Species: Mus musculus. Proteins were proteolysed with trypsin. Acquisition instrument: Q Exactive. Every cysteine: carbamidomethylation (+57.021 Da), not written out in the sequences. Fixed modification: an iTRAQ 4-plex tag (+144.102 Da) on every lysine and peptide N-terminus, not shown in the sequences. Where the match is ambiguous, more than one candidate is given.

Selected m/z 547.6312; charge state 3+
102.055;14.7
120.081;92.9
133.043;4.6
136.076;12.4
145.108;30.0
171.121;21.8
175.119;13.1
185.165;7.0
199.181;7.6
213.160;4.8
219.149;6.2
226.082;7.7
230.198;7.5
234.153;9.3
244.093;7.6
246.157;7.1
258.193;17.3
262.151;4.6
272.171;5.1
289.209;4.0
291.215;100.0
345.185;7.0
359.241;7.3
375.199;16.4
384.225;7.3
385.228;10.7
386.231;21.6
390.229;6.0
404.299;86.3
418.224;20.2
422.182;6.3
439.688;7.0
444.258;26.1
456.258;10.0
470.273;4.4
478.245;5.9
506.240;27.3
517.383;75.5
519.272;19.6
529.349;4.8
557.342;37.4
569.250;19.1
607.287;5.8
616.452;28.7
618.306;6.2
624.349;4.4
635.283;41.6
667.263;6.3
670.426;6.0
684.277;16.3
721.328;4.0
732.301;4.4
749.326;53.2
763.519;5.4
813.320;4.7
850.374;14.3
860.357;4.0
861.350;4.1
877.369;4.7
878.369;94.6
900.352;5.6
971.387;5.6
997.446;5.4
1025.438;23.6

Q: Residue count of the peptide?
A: It contains 11 residues.

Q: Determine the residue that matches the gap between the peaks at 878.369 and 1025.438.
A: The interval measures 147.069 and matches phenylalanine (F), residue mass 147.068.

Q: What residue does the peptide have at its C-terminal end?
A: It is lysine (K).

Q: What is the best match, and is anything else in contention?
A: TEMENEFVLIK
Confidence: almost certain, 99%
Lower-ranked matches: none

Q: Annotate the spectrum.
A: 291.215 = y1; 404.299 = y2; 517.383 = y3; 616.452 = y4; 763.519 = y5; 246.157 = b1; 375.199 = b2; 506.240 = b3; 635.283 = b4; 749.326 = b5; 878.369 = b6; 1025.438 = b7; 732.301 = b5-17; 860.357 = b6-18; 861.350 = b6-17; 478.245 = a3; 607.287 = a4; 721.328 = a5; 850.374 = a6; 997.446 = a7; 185.165 = internal-VL-28; 213.160 = internal-VL; 226.082 = internal-EN-18; 244.093 = internal-EN; 102.055 = immonium E; 120.081 = immonium F; 145.108 = tag ion

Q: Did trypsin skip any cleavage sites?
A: Zero missed sites.

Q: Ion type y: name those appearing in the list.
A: y1, y2, y3, y4 and y5.

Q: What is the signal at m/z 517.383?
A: The peak at m/z 517.383 is y3: the last 3 residues (LIK), charge 1+.